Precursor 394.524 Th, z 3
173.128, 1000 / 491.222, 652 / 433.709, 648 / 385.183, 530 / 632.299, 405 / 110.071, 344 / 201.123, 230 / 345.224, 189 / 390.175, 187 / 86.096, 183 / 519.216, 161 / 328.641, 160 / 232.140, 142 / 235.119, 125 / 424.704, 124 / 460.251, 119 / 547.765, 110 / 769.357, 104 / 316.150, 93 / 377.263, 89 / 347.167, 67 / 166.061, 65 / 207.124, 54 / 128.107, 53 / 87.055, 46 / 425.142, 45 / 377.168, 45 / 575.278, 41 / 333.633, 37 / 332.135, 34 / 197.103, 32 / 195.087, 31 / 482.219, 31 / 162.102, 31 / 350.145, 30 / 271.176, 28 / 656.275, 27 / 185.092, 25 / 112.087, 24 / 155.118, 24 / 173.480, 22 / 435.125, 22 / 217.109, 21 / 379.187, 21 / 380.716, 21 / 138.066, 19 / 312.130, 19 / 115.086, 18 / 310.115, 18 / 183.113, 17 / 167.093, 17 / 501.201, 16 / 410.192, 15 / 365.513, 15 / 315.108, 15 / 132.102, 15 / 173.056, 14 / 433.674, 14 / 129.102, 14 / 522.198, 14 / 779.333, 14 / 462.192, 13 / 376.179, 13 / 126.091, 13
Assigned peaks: 132.102 y1; 345.224 y3; 460.251 y4; 575.278 y5; 632.299 y6; 769.357 y7; 385.183 y7^2; 433.709 y8^2; 491.222 y9^2; 547.765 y10^2; 365.513 y10^3; 201.123 b2; 316.150 b3; 271.176 y2-NH3; 376.179 y7-H2O^2; 424.704 y8-H2O^2; 482.219 y9-H2O^2; 183.113 b2-H2O; 173.128 a2; 167.093 int HG-CO; 173.056 int GD; 195.087 int HG; 207.124 int PH-CO; 235.119 int PH; 310.115 int HGD; 350.145 int DPH; 425.142 int HGDD; 522.198 int PHGDD; 86.096 imm. L/I; 110.071 imm. H; 112.087 imm. R-NH3
Peptide call: SLDPHGDDGRL (very high)
PTMs: none; Share of listed intensity explained: 78%; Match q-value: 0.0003; Protein match: Mediator of RNA polymerase II transcription subunit 26 (MED26, O95402); Protein positions: 581-591; Order not fixed by the main ion series: G9-R10

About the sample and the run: The sample material stems from Homo sapiens. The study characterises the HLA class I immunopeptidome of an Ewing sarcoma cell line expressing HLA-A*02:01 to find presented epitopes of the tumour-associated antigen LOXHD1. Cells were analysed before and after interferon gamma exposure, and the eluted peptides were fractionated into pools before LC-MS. Recorded for this sample: run type: fraction series; strain: SK-N-MC expressing HLA-A*02:01; material: cells; health: Ewing sarcoma; treatment: interferon gamma; dose: 100 IU/mL; time: 24 h; extract: HLA class I peptides (bb7.2 immunoprecipitation); fraction: 3. Proteolytic digestion was not part of the sample preparation. Data were collected with HCD fragmentation on Orbitrap Fusion.